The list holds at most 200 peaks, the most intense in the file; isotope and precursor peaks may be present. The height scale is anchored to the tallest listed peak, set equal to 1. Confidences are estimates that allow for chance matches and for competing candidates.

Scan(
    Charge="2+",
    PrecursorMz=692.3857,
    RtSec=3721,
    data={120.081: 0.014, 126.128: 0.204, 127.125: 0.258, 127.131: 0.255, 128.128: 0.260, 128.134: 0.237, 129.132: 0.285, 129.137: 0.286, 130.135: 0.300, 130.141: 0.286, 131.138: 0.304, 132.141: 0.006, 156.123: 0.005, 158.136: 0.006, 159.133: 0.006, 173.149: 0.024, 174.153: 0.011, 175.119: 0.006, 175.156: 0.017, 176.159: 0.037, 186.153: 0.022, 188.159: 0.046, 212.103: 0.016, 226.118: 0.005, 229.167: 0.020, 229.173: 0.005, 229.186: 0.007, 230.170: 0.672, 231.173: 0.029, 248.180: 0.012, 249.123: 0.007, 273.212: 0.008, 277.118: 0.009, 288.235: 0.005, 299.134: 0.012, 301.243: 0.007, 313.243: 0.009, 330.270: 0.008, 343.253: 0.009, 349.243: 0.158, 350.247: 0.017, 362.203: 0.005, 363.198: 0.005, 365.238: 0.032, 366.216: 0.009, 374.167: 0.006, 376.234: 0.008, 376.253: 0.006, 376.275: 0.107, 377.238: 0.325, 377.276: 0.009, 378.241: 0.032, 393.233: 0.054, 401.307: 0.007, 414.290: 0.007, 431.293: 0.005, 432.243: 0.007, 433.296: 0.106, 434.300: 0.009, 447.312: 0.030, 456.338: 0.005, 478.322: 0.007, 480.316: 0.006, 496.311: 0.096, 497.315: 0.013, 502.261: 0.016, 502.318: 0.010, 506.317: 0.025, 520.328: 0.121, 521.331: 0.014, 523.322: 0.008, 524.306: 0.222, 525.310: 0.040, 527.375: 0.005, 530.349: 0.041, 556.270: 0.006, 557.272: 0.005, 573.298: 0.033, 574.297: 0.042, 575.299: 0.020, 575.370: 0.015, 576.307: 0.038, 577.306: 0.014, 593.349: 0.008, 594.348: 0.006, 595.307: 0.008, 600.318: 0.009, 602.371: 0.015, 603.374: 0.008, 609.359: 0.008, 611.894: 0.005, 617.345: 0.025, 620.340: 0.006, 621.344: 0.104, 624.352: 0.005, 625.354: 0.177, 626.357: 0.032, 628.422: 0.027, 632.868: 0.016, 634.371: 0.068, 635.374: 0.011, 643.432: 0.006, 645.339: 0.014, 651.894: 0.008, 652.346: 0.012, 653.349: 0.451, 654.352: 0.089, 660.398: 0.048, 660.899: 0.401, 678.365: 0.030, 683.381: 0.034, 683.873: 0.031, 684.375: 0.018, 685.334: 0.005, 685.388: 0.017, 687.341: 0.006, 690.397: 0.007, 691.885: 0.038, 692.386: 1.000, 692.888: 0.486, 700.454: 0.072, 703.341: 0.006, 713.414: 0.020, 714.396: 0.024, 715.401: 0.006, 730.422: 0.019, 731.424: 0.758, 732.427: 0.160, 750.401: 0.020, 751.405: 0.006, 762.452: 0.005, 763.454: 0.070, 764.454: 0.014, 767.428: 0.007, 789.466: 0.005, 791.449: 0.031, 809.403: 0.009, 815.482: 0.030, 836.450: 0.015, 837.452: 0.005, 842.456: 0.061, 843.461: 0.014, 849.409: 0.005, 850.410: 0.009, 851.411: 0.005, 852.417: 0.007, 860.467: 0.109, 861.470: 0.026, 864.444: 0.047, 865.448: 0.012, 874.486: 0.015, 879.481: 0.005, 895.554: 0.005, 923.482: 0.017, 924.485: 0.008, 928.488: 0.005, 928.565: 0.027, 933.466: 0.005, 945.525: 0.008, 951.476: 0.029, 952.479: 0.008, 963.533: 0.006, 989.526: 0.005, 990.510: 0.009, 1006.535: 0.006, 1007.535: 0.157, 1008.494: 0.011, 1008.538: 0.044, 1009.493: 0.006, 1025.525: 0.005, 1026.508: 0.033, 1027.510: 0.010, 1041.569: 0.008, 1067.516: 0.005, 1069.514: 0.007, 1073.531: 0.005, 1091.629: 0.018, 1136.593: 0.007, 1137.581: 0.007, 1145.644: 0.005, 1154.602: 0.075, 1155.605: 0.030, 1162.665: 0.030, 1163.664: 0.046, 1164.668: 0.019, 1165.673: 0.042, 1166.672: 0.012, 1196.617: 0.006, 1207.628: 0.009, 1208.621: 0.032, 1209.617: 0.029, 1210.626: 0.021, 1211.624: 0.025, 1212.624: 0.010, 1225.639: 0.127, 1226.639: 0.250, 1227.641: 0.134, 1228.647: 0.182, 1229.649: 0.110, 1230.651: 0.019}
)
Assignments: 376.28: y1+ | 433.30: y2+ | 520.33: y3+ | 634.37: y4+ | 731.42: y5+ | 366.22: y5++ | 860.47: y6+ | 1007.54: y7+ | 377.24: b1+ | 524.31: b2+ | 653.35: b3+ | 750.40: b4+ | 864.44: b5+ | 951.48: b6+ | 1008.49: b7+ | 502.32: y3-H2O+ | 617.35: y4-NH3+ | 713.41: y5-H2O+ | 714.40: y5-NH3+ | 842.46: y6-H2O+ | 989.53: y7-H2O+ | 990.51: y7-NH3+ | 933.47: b6-H2O+ | 349.24: a1+ | 496.31: a2+ | 625.35: a3+ | 836.45: a5+ | 923.48: a6+ | 683.38: parent-H2O++ | 683.87: parent-NH3++ | 692.39: parent++ | 212.10: internal-PN | 249.12: internal-FE-CO | 277.12: internal-FE | 299.13: internal-PNS | 374.17: internal-FEP | 120.08: immonium F | 230.17: whole tag | 126.13: reporter ion | 127.13: reporter ion | 127.13: reporter ion | 128.13: reporter ion | 128.13: reporter ion | 129.13: reporter ion | 129.14: reporter ion | 130.14: reporter ion | 130.14: reporter ion | 131.14: reporter ion | 132.14: reporter ion isotope | 231.17: whole tag isotope | 350.25: a1+ isotope | 377.28: y1+ isotope | 378.24: b1+ isotope | 434.30: y2+ isotope | 497.32: a2+ isotope | 521.33: y3+ isotope | 525.31: b2+ isotope | 626.36: a3+ isotope | 635.37: y4+ isotope | 654.35: b3+ isotope | 684.38: parent-NH3++ isotope | 692.89: parent++ isotope | 715.40: y5-NH3+ isotope | 732.43: y5+ isotope | 751.41: b4+ isotope | 837.45: a5+ isotope | 843.46: y6-H2O+ isotope | 861.47: y6+ isotope | 865.45: b5+ isotope | 924.49: a6+ isotope | 952.48: b6+ isotope | 1008.54: y7+ isotope | 1009.49: b7+ isotope
Proposed sequence: [TMT6plex]-FFEPNSGK[TMT6plex] [firm]
Formula: C59[13C]8H100N12[15N]2O17; Mass error: -2.3 ppm; Explained intensity: 73%; Backbone bonds with an ion: 7 of 7; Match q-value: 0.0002; Observed mass: 1382.757 Da; Order not shown by the fragments: none

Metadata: Material from Drosophila melanogaster was analysed. Recorded for this sample: run type: fraction series; strain: w1118; material: thorax (skeletal muscle), male; mixed conditions: age 1 week and 8 weeks; fraction: 2. Peptides were produced with trypsin as the protease. Fragmentation by HCD; spectra measured on Orbitrap Fusion.